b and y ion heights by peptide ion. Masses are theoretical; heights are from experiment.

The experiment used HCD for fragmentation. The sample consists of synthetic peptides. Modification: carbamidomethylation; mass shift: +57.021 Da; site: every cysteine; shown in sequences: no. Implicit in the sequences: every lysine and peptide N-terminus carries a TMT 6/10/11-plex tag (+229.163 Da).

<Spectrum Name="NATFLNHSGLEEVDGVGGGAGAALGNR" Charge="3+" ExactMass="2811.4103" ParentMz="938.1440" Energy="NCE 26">
<mzs>175.119 289.162 344.213 346.183 415.250 459.267 514.280 516.298 530.305 557.796 586.307 601.342 642.849 658.363 663.366 707.370 729.400 771.891 776.450 786.422 821.413 843.443 878.939 890.493 893.440 900.465 907.450 956.984 961.969 985.495 999.533 1014.005 1018.991 1027.552 1042.516 1056.554 1078.035 1106.545 1142.064 1171.581 1177.582 1234.124 1235.109 1270.650 1399.692 1528.735 1698.841</mzs>
<intensities>5 3 3 15 3 9 19 2 8 44 23 4 38 13 7 62 5 74 9 10 75 22 95 24 3 100 51 84 10 21 11 12 3 12 7 51 10 2 5 37 5 4 4 15 11 7 3</intensities>
<label>"y1+" "y2+" "b1+" "y3+" "b2+" "y4+" "b7++" "b3+" "y5+" "b8++" "b9++" "y6+" "b10++" "y7+" "b4+" "b11++" "y8+" "b12++" "b5+" "y9+" "y18++" "y10+" "b14++" "b6+" "y20++" "y11+" "b15++" "b16++" "y21++" "b17++" "y12+" "b18++" "y22++" "b7+" "b19++" "y13+" "b20++" "b21++" "b22++" "y14+" "b23++" "b24++" "y26++" "y15+" "y16+" "y17+" "y19+"</label>
</Spectrum>

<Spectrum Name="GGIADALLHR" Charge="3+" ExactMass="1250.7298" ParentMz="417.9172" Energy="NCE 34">
<mzs>156.593 175.119 213.135 269.677 287.192 305.195 312.178 344.213 362.709 425.262 457.297 528.334 538.346 609.383 643.361 714.398 724.410 795.447 827.482</mzs>
<intensities>6 42 8 8 3 6 46 35 3 90 79 27 36 24 100 39 18 4 7</intensities>
<label>"y2++" "y1+" "y3++" "y4++" "b1+" "y5++" "y2+" "b2+" "y6++" "y3+" "b3+" "b4+" "y4+" "y5+" "b5+" "b6+" "y6+" "y7+" "b7+"</label>
</Spectrum>

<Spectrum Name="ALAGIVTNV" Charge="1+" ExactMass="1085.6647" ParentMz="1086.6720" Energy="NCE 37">
<mzs>232.129 301.207 333.177 414.291 485.328 542.350 655.434 754.502 855.550 969.593</mzs>
<intensities>2 63 1 55 41 100 40 12 3 1</intensities>
<label>"y2+" "b1+" "y3+" "b2+" "b3+" "b4+" "b5+" "b6+" "b7+" "b8+"</label>
</Spectrum>

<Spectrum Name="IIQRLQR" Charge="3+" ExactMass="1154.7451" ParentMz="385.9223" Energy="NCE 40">
<mzs>175.119 286.685 303.178 343.254 350.714 370.753 407.256 416.262 456.338 491.324 584.397 700.421 813.505</mzs>
<intensities>74 2 22 100 3 15 12 30 32 3 14 2 1</intensities>
<label>"y1+" "y4++" "y2+" "b1+" "y5++" "b4++" "y6++" "y3+" "b2+" "b6++" "b3+" "y5+" "y6+"</label>
</Spectrum>

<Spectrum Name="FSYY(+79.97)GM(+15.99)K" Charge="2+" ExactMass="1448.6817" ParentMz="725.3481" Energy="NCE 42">
<mzs>376.276 377.239 464.271 580.333 627.334 870.364 927.385 1073.458 1074.421</mzs>
<intensities>69 100 80 4 40 17 13 4 4</intensities>
<label>"y1+" "b1+" "b2+" "y3+" "b3+" "b4+" "b5+" "y6+" "b6+"</label>
</Spectrum>

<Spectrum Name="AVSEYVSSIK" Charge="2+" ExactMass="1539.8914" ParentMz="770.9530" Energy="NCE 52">
<mzs>301.207 376.276 400.276 487.308 489.360 576.392 616.350 779.414 878.482</mzs>
<intensities>100 18 37 30 4 2 33 7 3</intensities>
<label>"b1+" "y1+" "b2+" "b3+" "y2+" "y3+" "b4+" "b5+" "b6+"</label>
</Spectrum>

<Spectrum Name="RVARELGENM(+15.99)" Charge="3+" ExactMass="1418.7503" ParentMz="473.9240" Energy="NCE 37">
<mzs>166.053 193.639 280.096 356.743 386.271 421.264 477.806 506.317 556.377 570.838 627.859</mzs>
<intensities>38 10 6 15 8 14 6 24 3 100 73</intensities>
<label>"y1+" "b1++" "y2+" "b4++" "b1+" "b5++" "b6++" "b7++" "b3+" "b8++" "b9++"</label>
</Spectrum>

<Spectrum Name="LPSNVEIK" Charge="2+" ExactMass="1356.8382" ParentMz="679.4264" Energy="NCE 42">
<mzs>343.254 376.276 440.307 489.360 527.339 618.402 641.382 717.471 740.450 831.514 869.493 918.546 982.577 1015.599</mzs>
<intensities>100 59 3 43 5 35 15 11 7 6 16 11 4 56</intensities>
<label>"b1+" "y1+" "b2+" "y2+" "b3+" "y3+" "b4+" "y4+" "b5+" "y5+" "b6+" "y6+" "b7+" "y7+"</label>
</Spectrum>

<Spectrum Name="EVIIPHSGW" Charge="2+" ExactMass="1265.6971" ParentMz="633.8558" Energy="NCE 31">
<mzs>205.097 262.119 349.151 359.213 458.281 459.784 486.210 503.300 531.811 571.365 583.262 684.449 696.346 781.502 918.561</mzs>
<intensities>5 2 2 3 9 19 5 14 8 43 21 100 1 4 5</intensities>
<label>"y1+" "y2+" "y3+" "b1+" "b2+" "b6++" "y4+" "b7++" "b8++" "b3+" "y5+" "b4+" "y6+" "b5+" "b6+"</label>
</Spectrum>

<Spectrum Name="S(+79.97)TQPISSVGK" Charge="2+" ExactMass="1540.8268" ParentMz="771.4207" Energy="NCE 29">
<mzs>376.276 397.169 433.297 458.787 498.216 532.366 619.398 626.275 706.430 819.514 836.412 916.567 1044.625 1145.673</mzs>
<intensities>22 27 42 5 2 15 21 48 45 6 12 100 10 19</intensities>
<label>"y1+" "b1+" "y2+" "y7++" "b2+" "y3+" "y4+" "b3+" "y5+" "y6+" "b5+" "y7+" "y8+" "y9+"</label>
</Spectrum>

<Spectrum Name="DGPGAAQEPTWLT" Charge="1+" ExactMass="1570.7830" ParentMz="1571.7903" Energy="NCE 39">
<mzs>233.150 345.197 402.219 499.271 556.293 617.329 627.330 698.367 826.426 955.468 1052.521 1153.569 1339.648</mzs>
<intensities>1 75 45 11 60 2 100 68 62 35 4 3 1</intensities>
<label>"y2+" "b1+" "b2+" "b3+" "b4+" "y5+" "b5+" "b6+" "b7+" "b8+" "b9+" "b10+" "b11+"</label>
</Spectrum>

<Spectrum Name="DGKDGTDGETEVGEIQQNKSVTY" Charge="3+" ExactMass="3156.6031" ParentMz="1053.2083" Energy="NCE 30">
<mzs>283.129 345.197 437.755 574.303 602.814 667.335 717.859 782.381 826.487 831.915 860.426 874.503 924.947 940.530 981.489 1045.518 1068.589 1109.547 1147.599 1166.569 1196.647 1309.731 1333.664 1407.214 1495.795 1563.754 1594.864</mzs>
<intensities>6 17 61 100 3 25 14 78 11 49 26 10 79 17 31 23 19 10 9 4 19 9 4 5 16 4 4</intensities>
<label>"y2+" "b1+" "b4++" "b7++" "b8++" "b9++" "b10++" "b11++" "y5+" "b12++" "b13++" "b4+" "b14++" "y6+" "b15++" "b16++" "y7+" "b17++" "b7+" "b18++" "y8+" "y9+" "b9+" "y22++" "y11+" "b11+" "y12+"</label>
</Spectrum>